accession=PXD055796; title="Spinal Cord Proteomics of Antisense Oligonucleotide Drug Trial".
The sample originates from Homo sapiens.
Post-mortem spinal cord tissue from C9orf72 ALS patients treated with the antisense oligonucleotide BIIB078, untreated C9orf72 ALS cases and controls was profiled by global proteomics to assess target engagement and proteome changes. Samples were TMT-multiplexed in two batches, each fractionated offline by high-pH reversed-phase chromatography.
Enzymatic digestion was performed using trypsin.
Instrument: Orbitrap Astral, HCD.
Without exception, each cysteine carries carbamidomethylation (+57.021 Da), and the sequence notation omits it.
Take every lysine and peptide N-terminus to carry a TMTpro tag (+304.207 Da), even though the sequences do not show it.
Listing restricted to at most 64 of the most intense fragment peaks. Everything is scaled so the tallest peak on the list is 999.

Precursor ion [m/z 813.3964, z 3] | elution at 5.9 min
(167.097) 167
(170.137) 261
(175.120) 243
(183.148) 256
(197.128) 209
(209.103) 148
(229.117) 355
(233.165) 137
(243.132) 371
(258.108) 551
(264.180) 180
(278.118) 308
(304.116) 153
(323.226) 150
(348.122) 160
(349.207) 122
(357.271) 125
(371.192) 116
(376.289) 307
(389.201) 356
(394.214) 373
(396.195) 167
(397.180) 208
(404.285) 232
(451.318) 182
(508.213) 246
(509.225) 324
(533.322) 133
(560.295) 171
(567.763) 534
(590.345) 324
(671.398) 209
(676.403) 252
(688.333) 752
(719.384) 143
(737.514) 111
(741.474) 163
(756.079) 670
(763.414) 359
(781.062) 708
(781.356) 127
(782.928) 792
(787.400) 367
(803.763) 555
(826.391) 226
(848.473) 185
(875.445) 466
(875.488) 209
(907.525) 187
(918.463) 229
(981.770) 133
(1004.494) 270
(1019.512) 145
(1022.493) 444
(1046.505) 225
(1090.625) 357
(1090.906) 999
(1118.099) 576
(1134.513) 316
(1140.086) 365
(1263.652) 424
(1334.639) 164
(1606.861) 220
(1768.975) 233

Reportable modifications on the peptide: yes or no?
No, none to report.

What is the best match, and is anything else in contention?
1) LDGESSELQEQMVEQQQR - very high

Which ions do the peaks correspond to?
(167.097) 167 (n/a)
(170.137) 261 (n/a)
(175.120) 243 (y1)
(183.148) 256 (n/a)
(197.128) 209 (n/a)
(209.103) 148 (n/a)
(229.117) 355 (n/a)
(233.165) 137 (n/a)
(243.132) 371 (n/a)
(258.108) 551 (n/a)
(264.180) 180 (n/a)
(278.118) 308 (n/a)
(304.116) 153 (int(ESS))
(323.226) 150 (n/a)
(348.122) 160 (n/a)
(349.207) 122 (n/a)
(357.271) 125 (n/a)
(371.192) 116 (int(ELQ))
(376.289) 307 (n/a)
(389.201) 356 (n/a)
(394.214) 373 (y6++)
(396.195) 167 (n/a)
(397.180) 208 (n/a)
(404.285) 232 (n/a)
(451.318) 182 (n/a)
(508.213) 246 (n/a)
(509.225) 324 (n/a)
(533.322) 133 (b2)
(560.295) 171 (n/a)
(567.763) 534 (n/a)
(590.345) 324 (b3)
(671.398) 209 (n/a)
(676.403) 252 (n/a)
(688.333) 752 (y5)
(719.384) 143 (b4)
(737.514) 111 (n/a)
(741.474) 163 (n/a)
(756.079) 670 (n/a)
(763.414) 359 (n/a)
(781.062) 708 (n/a)
(781.356) 127 (n/a)
(782.928) 792 (n/a)
(787.400) 367 (y6)
(803.763) 555 (n/a)
(826.391) 226 (n/a)
(848.473) 185 (n/a)
(875.445) 466 (b6-H2O)
(875.488) 209 (n/a)
(907.525) 187 (n/a)
(918.463) 229 (y7)
(981.770) 133 (n/a)
(1004.494) 270 (b7-H2O)
(1019.512) 145 (n/a)
(1022.493) 444 (b7)
(1046.505) 225 (y8)
(1090.625) 357 (n/a)
(1090.906) 999 (n/a)
(1118.099) 576 (n/a)
(1134.513) 316 (n/a)
(1140.086) 365 (n/a)
(1263.652) 424 (b9)
(1334.639) 164 (n/a)
(1606.861) 220 (n/a)
(1768.975) 233 (n/a)

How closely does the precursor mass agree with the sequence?
theoretical_mz=813.3978; error=-1.7 ppm.

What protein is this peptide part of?
Myosin-14 (MYH14, Q7Z406), residues 1077 to 1094.